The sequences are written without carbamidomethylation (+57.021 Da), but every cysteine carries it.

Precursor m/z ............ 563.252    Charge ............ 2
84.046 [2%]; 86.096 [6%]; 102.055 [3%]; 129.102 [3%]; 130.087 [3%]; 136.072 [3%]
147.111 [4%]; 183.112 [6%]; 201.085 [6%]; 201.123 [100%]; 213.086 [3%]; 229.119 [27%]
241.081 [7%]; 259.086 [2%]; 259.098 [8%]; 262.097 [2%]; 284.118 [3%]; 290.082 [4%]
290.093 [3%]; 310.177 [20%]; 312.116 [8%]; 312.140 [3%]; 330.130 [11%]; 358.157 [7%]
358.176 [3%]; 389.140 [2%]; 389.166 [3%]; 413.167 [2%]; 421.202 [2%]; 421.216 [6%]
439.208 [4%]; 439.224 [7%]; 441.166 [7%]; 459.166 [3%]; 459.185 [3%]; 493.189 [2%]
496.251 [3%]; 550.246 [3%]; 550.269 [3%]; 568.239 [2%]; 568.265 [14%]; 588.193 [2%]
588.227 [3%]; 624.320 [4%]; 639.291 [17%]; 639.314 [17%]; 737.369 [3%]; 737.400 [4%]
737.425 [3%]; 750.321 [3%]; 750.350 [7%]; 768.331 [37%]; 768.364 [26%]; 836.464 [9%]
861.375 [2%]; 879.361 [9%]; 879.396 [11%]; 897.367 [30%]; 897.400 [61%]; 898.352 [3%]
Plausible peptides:
#1 DLEEAEEYK - 0.99
Modified residues: none | Cleavages seen: 7 of 8 | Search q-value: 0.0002 | Taxon: Homo sapiens | Observed mass: 1124.489 Da
Labelled peaks:
E-H2O immonium: 84.046
L/I immonium: 86.096
E immonium: 102.055
y1-H2O: 129.102
y1-NH3: 130.087
y1: 147.111
a2: 201.123
b2: 229.119
y2: 310.177
internal EEA: 330.130
b3: 358.157
y3-H2O: 421.202
y3: 439.224
y4-H2O: 550.246
y4: 568.265
y5: 639.291
y6-H2O: 750.321
y6: 768.331
y7-H2O: 879.361
y7: 897.400

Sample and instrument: The sample derives from Homo sapiens. Experimental condition: strain: 585A1 induced pluripotent stem cell line; material: cells. Proteins were cut into peptides with trypsin. The mass spectrometer used for acquisition was TripleTOF 5600.